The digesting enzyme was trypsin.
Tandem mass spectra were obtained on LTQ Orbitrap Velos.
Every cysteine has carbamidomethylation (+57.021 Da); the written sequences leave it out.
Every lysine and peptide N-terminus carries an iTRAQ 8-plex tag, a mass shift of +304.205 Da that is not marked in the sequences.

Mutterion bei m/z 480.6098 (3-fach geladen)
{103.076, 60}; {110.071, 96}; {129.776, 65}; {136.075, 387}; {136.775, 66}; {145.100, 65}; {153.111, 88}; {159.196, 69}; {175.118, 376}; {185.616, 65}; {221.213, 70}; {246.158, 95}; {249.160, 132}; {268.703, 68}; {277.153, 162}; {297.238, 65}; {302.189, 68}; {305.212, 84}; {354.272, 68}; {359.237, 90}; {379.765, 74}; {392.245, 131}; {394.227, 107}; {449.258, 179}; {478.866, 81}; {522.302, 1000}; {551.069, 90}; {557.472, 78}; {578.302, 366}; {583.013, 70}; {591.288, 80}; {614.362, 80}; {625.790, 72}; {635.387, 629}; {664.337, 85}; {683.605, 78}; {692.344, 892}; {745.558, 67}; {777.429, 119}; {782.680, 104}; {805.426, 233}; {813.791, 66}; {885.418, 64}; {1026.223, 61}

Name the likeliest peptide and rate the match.
SGENLLYLAR (99%)

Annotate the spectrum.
{"immonium Y": 136.075, "y1": 175.118, "y2": 246.158, "internal LY-28": 249.160, "internal LY": 277.153, "whole tag": 305.212, "y3": 359.237, "b1": 392.245, "b2": 449.258, "y4": 522.302, "b3": 578.302, "y5": 635.387, "b4": 692.344, "b5": 805.426}

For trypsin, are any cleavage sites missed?
No missed sites.

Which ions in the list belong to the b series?
b1, b2, b3, b4 and b5.

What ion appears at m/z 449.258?
It is b2 at m/z 449.258: the first 2 residues (SG), charge 1+.